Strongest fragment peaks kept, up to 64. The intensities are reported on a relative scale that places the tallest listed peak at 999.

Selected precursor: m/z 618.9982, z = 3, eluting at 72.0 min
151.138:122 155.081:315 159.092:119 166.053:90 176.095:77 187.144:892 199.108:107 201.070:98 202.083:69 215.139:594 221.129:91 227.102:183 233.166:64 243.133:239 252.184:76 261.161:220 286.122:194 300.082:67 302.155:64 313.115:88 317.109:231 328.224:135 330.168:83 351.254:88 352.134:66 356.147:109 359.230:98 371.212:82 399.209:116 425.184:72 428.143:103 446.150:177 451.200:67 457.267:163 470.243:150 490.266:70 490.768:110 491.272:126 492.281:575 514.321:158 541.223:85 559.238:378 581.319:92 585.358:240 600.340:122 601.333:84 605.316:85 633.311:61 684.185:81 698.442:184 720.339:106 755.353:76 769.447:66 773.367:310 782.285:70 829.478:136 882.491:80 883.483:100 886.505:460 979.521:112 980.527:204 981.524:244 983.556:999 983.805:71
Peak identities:
mz,ion
151.138,y1
155.081,internal-PG
187.144,a2
202.083,internal-SN
215.139,b2
243.133,internal-LE
286.122,internal-PGM
302.155,internal-GML
317.109,internal-SND
328.224,b3
330.168,internal-LES
351.254,y3
399.209,internal-PGML
446.150,internal-ESND
457.267,b4
470.243,internal-PGMLA
492.281,y9^2
514.321,y4
585.358,y5
633.311,internal-PGMLAY
698.442,y6
755.353,b7-H2O
773.367,b7
829.478,y7
886.505,y8
983.556,y9
Ranking:
- TILESNDVPGMLAYSLK(+4) (confidence 0.99)
Modified residues: a SILAC label on K17; Chemical formula: C82H131[2H]4N19O27S; Cleavages seen: 12 of 16; Organism: Homo sapiens

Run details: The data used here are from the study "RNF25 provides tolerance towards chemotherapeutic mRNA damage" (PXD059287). The biological source of the sample is Homo sapiens. Recorded for this sample: strain: HAP1; material: cells; dose: 5 µM; time: 4 hours; extract: diGly (ubiquitin remnant) peptide enrichment. Digested with trypsin. Data were collected with HCD fragmentation on Q Exactive Plus.